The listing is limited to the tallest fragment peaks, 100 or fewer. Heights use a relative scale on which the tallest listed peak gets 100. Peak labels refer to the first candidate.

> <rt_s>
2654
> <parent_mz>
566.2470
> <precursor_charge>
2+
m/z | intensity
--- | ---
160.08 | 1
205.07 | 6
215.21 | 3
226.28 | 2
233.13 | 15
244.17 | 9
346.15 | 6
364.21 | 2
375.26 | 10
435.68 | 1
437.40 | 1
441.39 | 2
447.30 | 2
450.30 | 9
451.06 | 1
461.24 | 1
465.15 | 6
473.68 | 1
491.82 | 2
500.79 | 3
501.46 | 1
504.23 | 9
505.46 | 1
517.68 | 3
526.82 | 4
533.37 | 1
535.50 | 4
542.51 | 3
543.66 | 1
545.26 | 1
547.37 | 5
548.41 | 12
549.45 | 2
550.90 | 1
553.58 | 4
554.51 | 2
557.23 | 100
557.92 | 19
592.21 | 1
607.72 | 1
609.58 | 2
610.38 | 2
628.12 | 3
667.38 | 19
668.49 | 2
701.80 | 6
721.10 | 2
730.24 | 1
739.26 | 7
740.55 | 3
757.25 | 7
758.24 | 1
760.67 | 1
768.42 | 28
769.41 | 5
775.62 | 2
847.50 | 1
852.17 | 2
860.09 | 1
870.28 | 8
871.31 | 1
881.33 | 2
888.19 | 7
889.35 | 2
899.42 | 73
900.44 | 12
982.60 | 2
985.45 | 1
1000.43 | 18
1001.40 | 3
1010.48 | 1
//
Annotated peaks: 244.17 is y2 +PK | 375.26 is y3 +M | 504.23 is y4 +E | 667.38 is y5 +Y | 768.42 is y6 +T | 899.42 is y7 +M | 450.30 is y7²⁺ | 1000.43 is y8 +T | 500.79 is y8²⁺ | 233.13 is b2 +MT | 465.15 is b4 +MT | 628.12 is b5 +Y | 757.25 is b6 +E | 888.19 is b7 +M | 215.21 is b2-H2O | 346.15 is b3-H2O | 610.38 is b5-H2O | 739.26 is b6-H2O | 870.28 is b7-H2O | 205.07 is a2 | 557.23 is p-H2O²⁺ | 668.49 is y5 isotope | 758.24 is b6 isotope | 769.41 is y6 isotope | 871.31 is b7-H2O isotope | 889.35 is b7 isotope | 900.44 is y7 isotope | 1001.40 is y8 isotope
Possible peptides:
- MTMTYEMPK (prob. 99%)
Modifications: none
Molecular formula: C48H78N10O15S3
Intensity explained: 77%
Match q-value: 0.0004

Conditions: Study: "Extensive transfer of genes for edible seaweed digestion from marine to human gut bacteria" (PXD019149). Source organism: Bacteroides thetaiotaomicron. Sample details: strain: 3731. The sample was digested using trypsin. Instrument: LTQ Orbitrap Classic (fragmentation by CID). Fragment m/z values are accurate only to about 0.5.